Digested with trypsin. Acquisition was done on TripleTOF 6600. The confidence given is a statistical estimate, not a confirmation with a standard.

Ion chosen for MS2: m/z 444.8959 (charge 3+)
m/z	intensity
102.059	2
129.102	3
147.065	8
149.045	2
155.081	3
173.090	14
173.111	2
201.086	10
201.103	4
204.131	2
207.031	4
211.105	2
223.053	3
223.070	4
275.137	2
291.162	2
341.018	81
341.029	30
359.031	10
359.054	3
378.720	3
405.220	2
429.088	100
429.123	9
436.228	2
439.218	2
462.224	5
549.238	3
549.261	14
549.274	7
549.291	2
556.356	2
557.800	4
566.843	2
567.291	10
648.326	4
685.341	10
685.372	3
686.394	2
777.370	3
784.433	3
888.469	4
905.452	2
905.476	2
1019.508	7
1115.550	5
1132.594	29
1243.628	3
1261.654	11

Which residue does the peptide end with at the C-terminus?
Lysine (K)

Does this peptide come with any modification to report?
Negative.

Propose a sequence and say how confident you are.
AELNKEVSGNSGK
Posterior probability: 0.99

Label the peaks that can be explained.
y(1)-H2O at 129.102; a(2) at 173.090; b(2) at 201.086; y(2) at 204.131; y(6)^2+ at 275.137; y(3) at 291.162; b(8)^2+ at 436.228; parent-NH3^3+ at 439.218; y(5) at 462.224; y(6) at 549.261; y(11)-H2O^2+ at 557.800; y(7) at 648.326; b(6) at 685.341; y(8) at 777.370; b(7) at 784.433; y(9) at 905.476; y(10) at 1019.508; y(11)-NH3 at 1115.550; y(11) at 1132.594; y(12)-H2O at 1243.628; y(12) at 1261.654

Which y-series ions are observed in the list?
y2, y3, y5, y6, y7, y8, y9, y10, y11 and y12.